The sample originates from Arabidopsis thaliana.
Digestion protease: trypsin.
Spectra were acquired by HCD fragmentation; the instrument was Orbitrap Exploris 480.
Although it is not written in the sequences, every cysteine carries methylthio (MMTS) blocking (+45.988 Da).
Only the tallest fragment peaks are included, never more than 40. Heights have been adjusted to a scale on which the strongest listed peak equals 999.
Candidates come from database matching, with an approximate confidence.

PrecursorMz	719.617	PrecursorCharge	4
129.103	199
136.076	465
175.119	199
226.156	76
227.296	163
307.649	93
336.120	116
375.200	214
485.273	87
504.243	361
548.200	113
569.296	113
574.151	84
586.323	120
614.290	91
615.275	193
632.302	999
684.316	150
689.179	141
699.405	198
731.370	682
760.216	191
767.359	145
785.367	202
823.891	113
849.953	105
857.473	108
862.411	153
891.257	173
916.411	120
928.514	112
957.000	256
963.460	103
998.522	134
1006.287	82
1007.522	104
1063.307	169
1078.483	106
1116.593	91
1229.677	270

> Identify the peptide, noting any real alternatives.
KQDITITGASTLPKDEVDTMVQEAER (very high)

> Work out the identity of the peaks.
y1 = 175.12; int(PK) = 226.16; y5-H2O++ = 307.65; y3 = 375.20; b4 = 485.27; y4 = 504.24; b5-NH3 = 569.30; b5 = 586.32; y5-H2O = 614.29; y5-NH3 = 615.28; y5 = 632.30; b6 = 699.41; y6 = 731.37; y14++ = 823.89; b16++ = 849.95; b8 = 857.47; y7 = 862.41; b9 = 928.51; b18++ = 957.00; y8 = 963.46; b10-NH3 = 998.52; b19++ = 1007.52; y9 = 1078.48; b11 = 1116.59; b12 = 1229.68

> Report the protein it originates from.
Heat shock 70 kDa protein 7, chloroplastic (HSP70-7, Q9LTX9), residues 567 to 592 (not unique: other genes encoding it, 2).

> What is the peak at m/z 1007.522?
m/z: 1007.522 | Ion: b19++ | Description: the first 19 residues (KQDITITGASTLPKDEVDT), charge 2+

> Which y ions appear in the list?
y1, y3, y4, y5, y6, y7, y8, y9 and y14.